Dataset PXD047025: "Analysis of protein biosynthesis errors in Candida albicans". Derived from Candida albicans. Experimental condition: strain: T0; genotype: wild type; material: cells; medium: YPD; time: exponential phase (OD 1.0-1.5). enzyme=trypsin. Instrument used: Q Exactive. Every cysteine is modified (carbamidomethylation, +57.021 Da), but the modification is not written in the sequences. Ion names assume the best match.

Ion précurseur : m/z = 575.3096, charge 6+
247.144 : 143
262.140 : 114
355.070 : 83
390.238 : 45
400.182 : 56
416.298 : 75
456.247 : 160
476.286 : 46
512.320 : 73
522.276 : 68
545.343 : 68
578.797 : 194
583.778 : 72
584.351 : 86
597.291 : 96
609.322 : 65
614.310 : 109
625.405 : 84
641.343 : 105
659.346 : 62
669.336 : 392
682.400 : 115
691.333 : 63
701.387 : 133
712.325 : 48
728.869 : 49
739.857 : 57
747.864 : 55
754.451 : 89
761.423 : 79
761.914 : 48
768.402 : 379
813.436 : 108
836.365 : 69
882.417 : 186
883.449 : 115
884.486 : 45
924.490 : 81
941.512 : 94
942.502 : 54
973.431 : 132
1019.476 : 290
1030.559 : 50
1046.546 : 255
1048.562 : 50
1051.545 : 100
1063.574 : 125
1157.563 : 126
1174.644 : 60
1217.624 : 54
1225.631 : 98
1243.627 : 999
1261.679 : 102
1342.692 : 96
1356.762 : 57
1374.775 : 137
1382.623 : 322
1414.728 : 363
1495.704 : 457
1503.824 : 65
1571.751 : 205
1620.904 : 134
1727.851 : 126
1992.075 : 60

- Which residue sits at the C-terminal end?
  Lysine, symbol K.

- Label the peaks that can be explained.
  y10: 1243.627
b8: 1046.546
y13: 1571.751
y9^2+: 578.797
FV internal: 247.144
b11: 1374.775
b13: 1620.904
y15: 1727.851
y5: 682.400
y6: 813.436
b10: 1261.679
y8-H2O: 1051.545
y10-H2O: 1225.631
y11: 1342.692
y7: 941.512
b6: 754.451
b5: 625.405
b12^2+: 761.423
y3: 416.298
b4: 512.320
y4: 545.343
b12-H2O: 1503.824
b9: 1174.644
b11-H2O: 1356.762
y12^2+: 728.869
KSIF internal: 476.286

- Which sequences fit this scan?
  LRELLEEYKSIFVVGVDNVSSQQMHEIRK (very strong, 99%)
Likely also present: IHEAAFVLPTWADQVLNKKD, charge 4, m/z 574.56; its peaks: y2 262.140, y3 390.238, b6 669.336, b7 768.402, y9 1030.559, y12 1414.728